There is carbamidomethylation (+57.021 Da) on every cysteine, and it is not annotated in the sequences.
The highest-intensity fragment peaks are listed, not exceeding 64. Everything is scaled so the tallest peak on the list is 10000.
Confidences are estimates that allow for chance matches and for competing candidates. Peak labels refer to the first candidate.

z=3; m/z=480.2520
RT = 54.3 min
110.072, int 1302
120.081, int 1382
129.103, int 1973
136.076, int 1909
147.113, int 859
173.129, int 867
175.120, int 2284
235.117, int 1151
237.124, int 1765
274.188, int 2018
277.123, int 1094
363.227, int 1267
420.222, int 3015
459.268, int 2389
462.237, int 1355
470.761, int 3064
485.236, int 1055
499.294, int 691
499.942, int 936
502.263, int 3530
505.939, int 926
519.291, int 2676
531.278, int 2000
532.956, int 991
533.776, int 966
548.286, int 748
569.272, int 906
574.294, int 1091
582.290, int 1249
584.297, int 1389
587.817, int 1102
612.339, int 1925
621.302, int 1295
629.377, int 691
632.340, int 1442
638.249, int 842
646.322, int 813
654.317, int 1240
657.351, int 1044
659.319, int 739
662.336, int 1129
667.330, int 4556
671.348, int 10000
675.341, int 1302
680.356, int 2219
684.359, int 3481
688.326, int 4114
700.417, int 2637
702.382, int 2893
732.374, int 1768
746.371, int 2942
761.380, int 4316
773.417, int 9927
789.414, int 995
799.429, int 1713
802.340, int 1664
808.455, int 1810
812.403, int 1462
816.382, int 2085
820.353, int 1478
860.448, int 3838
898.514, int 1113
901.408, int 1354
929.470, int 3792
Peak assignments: 671.348 -> y6; 459.268 -> y4; 175.120 -> y1; 531.278 -> y9^2; 136.076 -> imm Y; 237.124 -> a2; 654.317 -> y6-NH3; 898.514 -> y8; 587.817 -> y10^2; 574.294 -> y5
Candidates, best first:
  TYIM(diox)VKPDGVQR [0.90]
Modifications: dioxidation on M4
Elemental formula: C62H103N17O20S
Theoretical neutral mass: 1437.7286 Da
Precursor error: +3.9 ppm
Cleavages seen: 7 of 11
Source protein: Nucleoside diphosphate kinase (BN1205_050530, B9Q287)
Observed mass: 1437.734 Da
Order not shown by the fragments: T1-Y2, V5-K6, G9-Q11

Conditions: Species in the dataset: Homo sapiens and Toxoplasma gondii RH. Sample details: strain: RH AP2XII-1 mAID / AP2XI-2 mAID; material: infected human foreskin fibroblast cells; genotype: AP2XII-1 and AP2XI-2 conditional double knockdown (auxin-inducible degron); treatment: indole-3-acetic acid (AP2 depletion); time: 48 h; medium: DMEM with 10% fetal bovine serum. Digestion: trypsin. The instrument used was Q Exactive HF.